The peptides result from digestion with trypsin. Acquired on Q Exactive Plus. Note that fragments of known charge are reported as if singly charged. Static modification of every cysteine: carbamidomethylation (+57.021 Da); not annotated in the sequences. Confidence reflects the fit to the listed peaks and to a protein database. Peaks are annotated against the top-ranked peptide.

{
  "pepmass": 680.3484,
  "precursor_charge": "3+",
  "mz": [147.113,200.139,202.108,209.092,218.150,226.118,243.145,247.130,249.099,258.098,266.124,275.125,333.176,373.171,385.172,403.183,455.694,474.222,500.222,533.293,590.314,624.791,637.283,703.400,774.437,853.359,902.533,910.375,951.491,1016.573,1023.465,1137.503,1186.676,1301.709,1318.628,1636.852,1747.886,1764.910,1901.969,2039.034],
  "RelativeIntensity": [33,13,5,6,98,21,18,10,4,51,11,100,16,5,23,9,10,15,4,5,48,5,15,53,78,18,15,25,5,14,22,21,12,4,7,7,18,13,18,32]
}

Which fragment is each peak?
147.11 y1; 200.14 y2-H2O; 218.15 y2; 243.15 internal NK; 247.13 a2; 266.12 internal HQ; 275.13 b2; 333.18 y3; 373.17 internal GSLD; 385.17 b3-H2O; 403.18 b3; 455.69 b8 2+; 474.22 b4; 500.22 internal HQAY; 533.29 y5; 590.31 y6; 624.79 b11-NH3 2+; 637.28 b5; 703.40 y7; 774.44 y8; 853.36 b7; 902.53 y9; 910.38 b8; 951.49 y18 2+; 1016.57 y10; 1023.47 b9; 1137.50 b10; 1186.68 y12; 1301.71 y13; 1318.63 b12-H2O; 1636.85 y16; 1747.89 y17-NH3; 1764.91 y17; 1901.97 y18; 2039.03 parent

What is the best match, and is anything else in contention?
HHQAYTDGLNKALGSLDAK
Conf.: 99%

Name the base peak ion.
The ion observed at m/z 275.125 is b2. It represents the first 2 residues (HH), charge 1+.